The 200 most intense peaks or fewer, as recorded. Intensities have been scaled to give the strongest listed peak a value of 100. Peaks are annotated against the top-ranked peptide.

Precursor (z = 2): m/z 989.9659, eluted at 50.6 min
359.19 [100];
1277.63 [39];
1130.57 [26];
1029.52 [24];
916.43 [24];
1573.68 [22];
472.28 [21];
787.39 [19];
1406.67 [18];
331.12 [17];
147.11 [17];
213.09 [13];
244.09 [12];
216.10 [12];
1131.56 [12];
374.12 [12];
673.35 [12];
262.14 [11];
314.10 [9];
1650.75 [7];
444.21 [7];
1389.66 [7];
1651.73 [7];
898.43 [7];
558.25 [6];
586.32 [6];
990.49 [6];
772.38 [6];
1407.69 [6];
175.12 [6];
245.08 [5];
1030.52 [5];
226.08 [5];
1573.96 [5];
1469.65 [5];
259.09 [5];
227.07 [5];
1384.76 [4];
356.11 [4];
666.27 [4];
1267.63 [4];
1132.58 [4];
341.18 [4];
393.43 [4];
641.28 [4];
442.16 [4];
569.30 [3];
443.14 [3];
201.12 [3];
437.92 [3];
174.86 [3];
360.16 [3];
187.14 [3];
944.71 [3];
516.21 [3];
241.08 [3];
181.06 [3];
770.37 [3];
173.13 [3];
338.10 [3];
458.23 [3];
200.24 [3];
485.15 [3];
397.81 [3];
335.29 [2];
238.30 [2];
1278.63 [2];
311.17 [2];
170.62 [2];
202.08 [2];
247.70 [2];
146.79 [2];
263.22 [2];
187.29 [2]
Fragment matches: y3 = 359.19 | y11 = 1277.63 | y10 = 1130.57 | y9 = 1029.52 | y8 = 916.43 | y4 = 472.28 | y7 = 787.39 | y12 = 1406.67 | internal SQD = 331.12 | y1 = 147.11 | internal PD = 213.09 | internal QD = 244.09 | internal SQ = 216.10 | internal DEE = 374.12 | y6 = 673.35 | y2 = 262.14 | y14 = 1650.75 | b4 = 444.21 | y12-NH3 = 1389.66 | y8-H2O = 898.43 | y5 = 586.32 | y12 13C = 1407.69 | internal DE = 245.08 | y9 13C = 1030.52 | internal EE = 259.09 | internal DE-H2O = 227.07 | internal DEE-H2O = 356.11 | y3-H2O = 341.18 | y5-NH3 = 569.30 | b2 = 201.12 | internal EE-H2O = 241.08 | y7-NH3 = 770.37 | a2 = 173.13 | internal TLEN = 458.23 | y11 13C = 1278.63 | b3-H2O = 311.17 | internal NS = 202.08
Putative peptide: LSQDEEFTLENSNLPDK, 0.99
Chemical formula: C84H131N21O34
Precursor error: +0.3 ppm
Explained intensity: 74%
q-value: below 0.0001
Protein: Neural proliferation differentiation and control protein (A0A5K4FBA6)
Position in protein: 170-186
Neutral mass: 1977.917 Da

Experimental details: Organism of origin: Schistosoma mansoni. Sample conditions: material: esophageal fragment; time: adult, 45 days after mouse infection. The digestion used trypsin.